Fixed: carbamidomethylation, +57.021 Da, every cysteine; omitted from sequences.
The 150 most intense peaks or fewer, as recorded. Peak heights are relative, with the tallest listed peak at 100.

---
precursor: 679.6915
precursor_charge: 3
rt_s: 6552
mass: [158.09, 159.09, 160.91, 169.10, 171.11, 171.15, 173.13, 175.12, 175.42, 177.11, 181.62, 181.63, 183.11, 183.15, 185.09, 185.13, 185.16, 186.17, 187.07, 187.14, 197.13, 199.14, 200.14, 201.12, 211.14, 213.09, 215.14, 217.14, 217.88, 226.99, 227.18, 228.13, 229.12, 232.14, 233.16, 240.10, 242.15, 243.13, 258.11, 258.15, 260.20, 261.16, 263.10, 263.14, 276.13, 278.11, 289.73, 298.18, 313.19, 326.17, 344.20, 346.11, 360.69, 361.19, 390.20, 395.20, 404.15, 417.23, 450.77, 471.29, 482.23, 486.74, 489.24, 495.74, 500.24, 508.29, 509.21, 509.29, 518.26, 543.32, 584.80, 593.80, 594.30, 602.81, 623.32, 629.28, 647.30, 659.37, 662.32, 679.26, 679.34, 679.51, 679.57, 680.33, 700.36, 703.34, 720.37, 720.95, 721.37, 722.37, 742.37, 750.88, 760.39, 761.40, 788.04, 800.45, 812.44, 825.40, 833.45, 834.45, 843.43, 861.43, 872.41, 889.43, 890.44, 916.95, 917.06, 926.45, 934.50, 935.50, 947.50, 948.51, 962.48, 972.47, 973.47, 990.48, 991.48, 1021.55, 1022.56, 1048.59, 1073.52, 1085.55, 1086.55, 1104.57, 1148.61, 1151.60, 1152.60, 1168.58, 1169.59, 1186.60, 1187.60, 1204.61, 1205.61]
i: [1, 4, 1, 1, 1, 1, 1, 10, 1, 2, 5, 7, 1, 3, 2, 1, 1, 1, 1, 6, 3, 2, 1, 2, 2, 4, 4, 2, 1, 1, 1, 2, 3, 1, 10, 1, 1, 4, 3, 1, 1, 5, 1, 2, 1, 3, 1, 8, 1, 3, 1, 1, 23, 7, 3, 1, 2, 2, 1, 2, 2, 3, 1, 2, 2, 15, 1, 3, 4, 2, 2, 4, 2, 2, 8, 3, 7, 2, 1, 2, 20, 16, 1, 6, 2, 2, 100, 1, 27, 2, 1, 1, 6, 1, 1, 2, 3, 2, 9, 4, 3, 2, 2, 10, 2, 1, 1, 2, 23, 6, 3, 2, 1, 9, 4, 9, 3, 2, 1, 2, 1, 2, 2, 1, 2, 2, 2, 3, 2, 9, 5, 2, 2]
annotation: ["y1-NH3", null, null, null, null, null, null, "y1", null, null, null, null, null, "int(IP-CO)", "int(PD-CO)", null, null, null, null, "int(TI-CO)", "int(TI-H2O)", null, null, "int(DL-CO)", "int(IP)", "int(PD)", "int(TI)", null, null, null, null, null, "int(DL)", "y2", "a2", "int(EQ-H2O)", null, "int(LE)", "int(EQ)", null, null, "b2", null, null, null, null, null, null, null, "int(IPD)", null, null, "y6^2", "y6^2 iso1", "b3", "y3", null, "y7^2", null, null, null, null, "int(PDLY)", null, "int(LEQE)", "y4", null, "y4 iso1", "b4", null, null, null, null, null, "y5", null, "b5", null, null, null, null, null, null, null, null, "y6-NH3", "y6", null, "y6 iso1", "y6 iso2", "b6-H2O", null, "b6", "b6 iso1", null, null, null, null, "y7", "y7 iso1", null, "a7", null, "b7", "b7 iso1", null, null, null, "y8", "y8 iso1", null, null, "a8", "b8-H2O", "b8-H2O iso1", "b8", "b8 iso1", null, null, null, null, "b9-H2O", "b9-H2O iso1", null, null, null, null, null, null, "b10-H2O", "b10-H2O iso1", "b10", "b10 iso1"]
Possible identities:
1. FLEQELETITIPDLYGR (confident, 99%)
Mods: none | Mass error: +3.0 ppm | Intensity explained: 68% | Cleavages seen: 15 of 16 | Species: Cricetulus griseus | Observed mass: 2036.053 Da

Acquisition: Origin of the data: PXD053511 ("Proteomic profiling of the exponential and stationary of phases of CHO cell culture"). Organism: Cricetulus griseus. Experimental condition: strain: CHO-K1GS (non-antibody producing); material: cell pellet; medium: CD FortiCHO with 4 mM L-glutamine; treatment: cycloheximide before harvest; dose: 100 µg/ml for 5 min; time: 96 h (exponential phase). Digestion protease: trypsin. Acquired on Orbitrap Eclipse with HCD.